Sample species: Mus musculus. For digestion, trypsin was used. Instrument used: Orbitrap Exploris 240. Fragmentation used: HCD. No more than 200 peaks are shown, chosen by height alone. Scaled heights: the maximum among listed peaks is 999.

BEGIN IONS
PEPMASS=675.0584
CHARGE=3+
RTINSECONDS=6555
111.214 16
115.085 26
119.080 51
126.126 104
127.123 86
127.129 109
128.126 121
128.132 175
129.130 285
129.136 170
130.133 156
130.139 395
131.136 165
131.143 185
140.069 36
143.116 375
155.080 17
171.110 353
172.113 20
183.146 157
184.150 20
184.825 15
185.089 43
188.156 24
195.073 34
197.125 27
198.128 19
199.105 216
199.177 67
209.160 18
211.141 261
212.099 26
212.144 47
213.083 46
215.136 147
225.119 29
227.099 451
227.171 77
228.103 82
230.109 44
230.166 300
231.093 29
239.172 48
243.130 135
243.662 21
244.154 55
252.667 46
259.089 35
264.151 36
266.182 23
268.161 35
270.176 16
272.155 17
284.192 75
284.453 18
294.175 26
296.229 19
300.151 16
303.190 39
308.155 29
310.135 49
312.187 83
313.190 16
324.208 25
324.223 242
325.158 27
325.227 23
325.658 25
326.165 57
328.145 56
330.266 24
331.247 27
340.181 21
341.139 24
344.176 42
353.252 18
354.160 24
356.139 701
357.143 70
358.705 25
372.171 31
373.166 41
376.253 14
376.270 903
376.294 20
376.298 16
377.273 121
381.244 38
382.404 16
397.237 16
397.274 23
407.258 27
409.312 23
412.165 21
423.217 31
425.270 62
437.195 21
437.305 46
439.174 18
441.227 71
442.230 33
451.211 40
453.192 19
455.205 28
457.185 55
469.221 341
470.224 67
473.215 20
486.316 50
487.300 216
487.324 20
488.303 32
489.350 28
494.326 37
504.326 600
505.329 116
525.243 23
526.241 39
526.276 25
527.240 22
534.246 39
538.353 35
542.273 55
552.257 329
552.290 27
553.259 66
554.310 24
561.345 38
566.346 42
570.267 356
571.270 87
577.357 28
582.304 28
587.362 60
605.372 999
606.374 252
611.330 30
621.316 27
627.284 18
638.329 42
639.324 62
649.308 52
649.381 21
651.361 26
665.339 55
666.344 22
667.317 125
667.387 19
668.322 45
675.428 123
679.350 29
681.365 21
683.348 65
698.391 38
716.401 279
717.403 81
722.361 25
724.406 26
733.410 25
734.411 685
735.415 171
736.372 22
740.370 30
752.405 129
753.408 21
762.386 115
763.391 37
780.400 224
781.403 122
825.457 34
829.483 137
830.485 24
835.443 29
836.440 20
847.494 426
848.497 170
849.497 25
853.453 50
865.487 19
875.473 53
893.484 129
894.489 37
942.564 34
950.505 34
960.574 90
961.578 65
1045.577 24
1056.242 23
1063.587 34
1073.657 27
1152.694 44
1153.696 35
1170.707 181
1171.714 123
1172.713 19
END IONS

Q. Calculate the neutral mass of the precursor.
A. 2022.153 Da = 3 × (m/z − 1.00728).

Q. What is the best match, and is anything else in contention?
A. GLLPEELTPLILETQK[+229.1629] (very strong, 99%)

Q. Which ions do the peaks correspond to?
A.
* 126.126 = tag reporter
* 127.123 = tag reporter
* 127.129 = tag reporter
* 128.126 = tag reporter
* 128.132 = tag reporter
* 129.130 = tag reporter
* 129.136 = tag reporter
* 130.133 = tag reporter
* 130.139 = tag reporter
* 131.136 = tag reporter
* 131.143 = tag reporter
* 143.116 = a2
* 171.110 = b2
* 172.113 = b2 M+1
* 183.146 = int. LP-CO
* 184.150 = int. LP-CO M+1
* 197.125 = int. LT-H2O
* 199.105 = int. TP
* 199.177 = int. LL-CO
* 211.141 = int. LP
* 212.099 = int. TQ-H2O
* 212.144 = int. LP M+1
* 213.083 = int. ET-H2O
* 215.136 = int. LT
* 225.119 = int. EL-H2O
* 227.099 = int. PE
* 227.171 = int. LL
* 228.103 = int. PE M+1
* 230.109 = int. TQ
* 230.166 = intact tag
* 231.093 = int. ET
* 243.130 = int. EL
* 244.154 = y2-NH3^2
* 252.667 = y2^2
* 259.089 = int. EE
* 266.182 = b3-H2O
* 284.192 = b3
* 294.175 = int. LTP-H2O
* 303.190 = y3^2
* 312.187 = int. LTP
* 313.190 = int. LTP M+1
* 324.223 = int. LLP
* 325.227 = int. LLP M+1
* 326.165 = int. ELT-H2O
* 340.181 = int. LPE
* 344.176 = int. ELT
* 353.252 = a4
* 354.160 = int. EEL-H2O
* 356.139 = int. PEE
* 357.143 = int. PEE M+1
* 358.705 = y4-H2O^2
* 372.171 = int. EEL
* 376.270 = y1
* 377.273 = y1 M+1
* 381.244 = b4
* 425.270 = int. LTPL
* 437.305 = int. PLIL
* 441.227 = int. ELTP
* 442.230 = int. ELTP M+1
* 469.221 = int. LPEE
* 470.224 = int. LPEE M+1
* 473.215 = int. EELT
* 486.316 = y2-H2O
* 487.300 = y2-NH3
* 488.303 = y2-NH3 M+1
* 504.326 = y2
* 505.329 = y2 M+1
* 566.346 = int. PLILE
* 570.267 = int. PEELT
* 571.270 = int. PEELT M+1
* 587.362 = y3-H2O
* 605.372 = y3
* 606.374 = y3 M+1
* 611.330 = a6
* 621.316 = b6-H2O
* 639.324 = b6
* 667.317 = int. PEELTP
* 667.387 = int. PLILET
* 668.322 = int. PEELTP M+1
* 716.401 = y4-H2O
* 717.403 = y4-H2O M+1
* 734.411 = y4
* 735.415 = y4 M+1
* 752.405 = b7
* 753.408 = b7 M+1
* 825.457 = a8
* 829.483 = y5-H2O
* 830.485 = y5-H2O M+1
* 835.443 = b8-H2O
* 836.440 = b8-H2O M+1
* 847.494 = y5
* 848.497 = y5 M+1
* 849.497 = y5 M+2
* 853.453 = b8
* 942.564 = y6-H2O
* 950.505 = b9
* 960.574 = y6
* 961.578 = y6 M+1
* 1045.577 = b10-H2O
* 1063.587 = b10
* 1073.657 = y7
* 1152.694 = y8-H2O
* 1153.696 = y8-H2O M+1
* 1170.707 = y8
* 1171.714 = y8 M+1
* 1172.713 = y8 M+2